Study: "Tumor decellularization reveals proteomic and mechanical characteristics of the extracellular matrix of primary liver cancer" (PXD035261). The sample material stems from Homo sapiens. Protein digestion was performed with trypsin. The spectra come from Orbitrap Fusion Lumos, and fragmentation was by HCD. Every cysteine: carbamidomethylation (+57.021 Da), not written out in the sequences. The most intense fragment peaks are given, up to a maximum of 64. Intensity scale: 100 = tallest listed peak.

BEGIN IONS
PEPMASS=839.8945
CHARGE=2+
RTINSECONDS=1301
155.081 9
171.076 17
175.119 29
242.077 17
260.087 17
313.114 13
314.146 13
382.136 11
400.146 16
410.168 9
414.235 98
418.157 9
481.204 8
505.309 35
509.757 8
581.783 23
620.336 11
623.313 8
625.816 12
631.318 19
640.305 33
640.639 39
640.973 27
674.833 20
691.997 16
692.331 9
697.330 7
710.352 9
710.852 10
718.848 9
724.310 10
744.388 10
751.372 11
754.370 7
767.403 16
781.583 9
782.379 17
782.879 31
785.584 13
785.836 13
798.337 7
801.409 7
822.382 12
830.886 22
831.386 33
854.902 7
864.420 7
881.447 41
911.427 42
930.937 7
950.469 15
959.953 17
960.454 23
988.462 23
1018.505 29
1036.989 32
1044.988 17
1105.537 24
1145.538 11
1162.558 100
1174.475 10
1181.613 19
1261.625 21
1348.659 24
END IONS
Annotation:
m/z 175.119: y1
m/z 505.309: y4
m/z 620.336: y5
m/z 767.403: y6
m/z 881.447: y7
m/z 1018.505: y8
m/z 509.757: y8^2+
m/z 1105.537: y9
m/z 1162.558: y10
m/z 581.783: y10^2+
m/z 1261.625: y11
m/z 631.318: y11^2+
m/z 1348.659: y12
m/z 674.833: y12^2+
m/z 710.352: y13^2+
m/z 782.379: y15^2+
m/z 260.087: b3
m/z 418.157: b5
m/z 798.337: b9
m/z 1174.475: b12
m/z 864.420: y7-NH3
m/z 1145.538: y10-NH3
m/z 242.077: b3-H2O
m/z 313.114: b4-H2O
m/z 400.146: b5-H2O
m/z 830.886: precursor-H2O^2+
m/z 831.386: precursor-NH3^2+
m/z 710.852: y13^2+ isotope
m/z 782.879: y15^2+ isotope
Proposed sequence: DGSASVGSHNFDTTKR - 99%
Precursor error: +2.2 ppm | Bonds covered: 12 of 15 | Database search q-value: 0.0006 | Organism: Homo sapiens | Termini: one end was not made by the enzyme | Order taken from the database: G2-S3, T13-K15